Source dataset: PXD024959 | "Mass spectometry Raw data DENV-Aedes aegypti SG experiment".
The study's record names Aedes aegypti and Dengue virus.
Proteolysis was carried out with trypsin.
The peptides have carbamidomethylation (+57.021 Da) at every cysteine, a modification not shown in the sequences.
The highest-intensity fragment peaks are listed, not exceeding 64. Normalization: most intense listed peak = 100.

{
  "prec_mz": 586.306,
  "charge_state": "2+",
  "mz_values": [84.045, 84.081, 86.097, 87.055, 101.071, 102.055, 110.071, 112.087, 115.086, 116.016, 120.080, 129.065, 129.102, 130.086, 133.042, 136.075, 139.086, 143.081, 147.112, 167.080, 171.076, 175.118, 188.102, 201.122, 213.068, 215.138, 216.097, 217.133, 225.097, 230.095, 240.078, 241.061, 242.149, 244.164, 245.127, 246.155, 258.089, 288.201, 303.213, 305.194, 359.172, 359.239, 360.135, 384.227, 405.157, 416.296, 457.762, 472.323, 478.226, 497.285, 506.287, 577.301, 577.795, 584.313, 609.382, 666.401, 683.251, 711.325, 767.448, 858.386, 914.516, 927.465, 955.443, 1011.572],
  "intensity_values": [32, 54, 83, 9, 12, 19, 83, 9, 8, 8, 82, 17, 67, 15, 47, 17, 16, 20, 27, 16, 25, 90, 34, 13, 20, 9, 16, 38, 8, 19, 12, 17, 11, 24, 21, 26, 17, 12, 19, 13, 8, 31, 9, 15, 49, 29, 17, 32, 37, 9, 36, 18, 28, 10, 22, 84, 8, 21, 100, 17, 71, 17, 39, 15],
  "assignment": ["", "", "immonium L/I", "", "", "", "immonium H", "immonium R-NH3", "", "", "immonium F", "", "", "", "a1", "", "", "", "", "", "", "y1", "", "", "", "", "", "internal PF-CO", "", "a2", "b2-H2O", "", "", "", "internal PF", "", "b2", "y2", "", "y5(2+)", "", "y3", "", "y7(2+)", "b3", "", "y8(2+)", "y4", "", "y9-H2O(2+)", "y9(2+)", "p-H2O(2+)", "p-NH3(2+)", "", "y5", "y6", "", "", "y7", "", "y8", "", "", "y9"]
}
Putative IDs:
1. CPFTGHIAIR - 99%
Mods: only the fixed ones
Chemical formula: C52H82N16O13S
Intensity explained: 58%
Bond coverage: 9 of 9
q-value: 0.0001
Neutral mass: 1170.597 Da
Residues the ladder does not order: none